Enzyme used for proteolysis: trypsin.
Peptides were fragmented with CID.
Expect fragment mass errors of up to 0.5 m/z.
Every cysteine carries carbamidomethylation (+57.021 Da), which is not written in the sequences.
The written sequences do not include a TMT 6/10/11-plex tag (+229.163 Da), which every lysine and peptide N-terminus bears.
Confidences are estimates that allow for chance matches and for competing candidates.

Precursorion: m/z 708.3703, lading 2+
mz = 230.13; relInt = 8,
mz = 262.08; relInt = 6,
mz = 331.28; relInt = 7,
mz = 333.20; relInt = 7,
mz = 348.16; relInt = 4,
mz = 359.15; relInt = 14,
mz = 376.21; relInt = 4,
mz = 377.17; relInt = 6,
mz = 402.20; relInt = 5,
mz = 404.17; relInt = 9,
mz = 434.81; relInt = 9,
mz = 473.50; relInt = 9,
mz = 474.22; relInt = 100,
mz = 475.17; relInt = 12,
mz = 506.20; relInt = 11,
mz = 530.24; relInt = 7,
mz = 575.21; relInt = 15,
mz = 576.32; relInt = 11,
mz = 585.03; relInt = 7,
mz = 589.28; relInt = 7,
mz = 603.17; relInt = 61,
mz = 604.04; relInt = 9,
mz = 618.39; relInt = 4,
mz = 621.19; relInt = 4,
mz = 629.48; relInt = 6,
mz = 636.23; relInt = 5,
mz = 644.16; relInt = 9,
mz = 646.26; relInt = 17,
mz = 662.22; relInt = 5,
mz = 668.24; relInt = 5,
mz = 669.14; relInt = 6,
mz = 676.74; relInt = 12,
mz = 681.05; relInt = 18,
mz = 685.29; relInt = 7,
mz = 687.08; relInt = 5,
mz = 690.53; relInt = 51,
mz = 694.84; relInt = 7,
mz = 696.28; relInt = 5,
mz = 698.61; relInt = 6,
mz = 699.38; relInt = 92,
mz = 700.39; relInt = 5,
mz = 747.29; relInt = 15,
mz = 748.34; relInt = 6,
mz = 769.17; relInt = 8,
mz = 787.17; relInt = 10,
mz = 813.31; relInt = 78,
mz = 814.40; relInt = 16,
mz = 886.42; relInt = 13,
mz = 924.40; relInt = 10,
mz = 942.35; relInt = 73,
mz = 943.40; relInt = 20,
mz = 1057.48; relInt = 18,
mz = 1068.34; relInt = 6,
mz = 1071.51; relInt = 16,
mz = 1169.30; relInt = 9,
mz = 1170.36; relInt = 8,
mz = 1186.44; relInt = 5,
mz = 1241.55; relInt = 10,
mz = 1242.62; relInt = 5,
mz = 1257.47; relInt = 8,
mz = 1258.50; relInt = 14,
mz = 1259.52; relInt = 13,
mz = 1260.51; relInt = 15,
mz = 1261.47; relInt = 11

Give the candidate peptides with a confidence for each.
EDEPSVGQVAR
Certainty: 99%

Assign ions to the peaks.
331.28 a1 | 359.15 b1 | 474.22 b2 | 475.17 b2 13C | 530.24 y5 | 575.21 a3 | 603.17 b3 | 604.04 b3 13C | 699.38 prec-H2O^2 | 787.17 b5 | 813.31 y8 | 814.40 y8 13C | 886.42 b6 | 924.40 y9-H2O | 942.35 y9 | 1057.48 y10 | 1071.51 b8 | 1241.55 b10 | 1242.62 b10 13C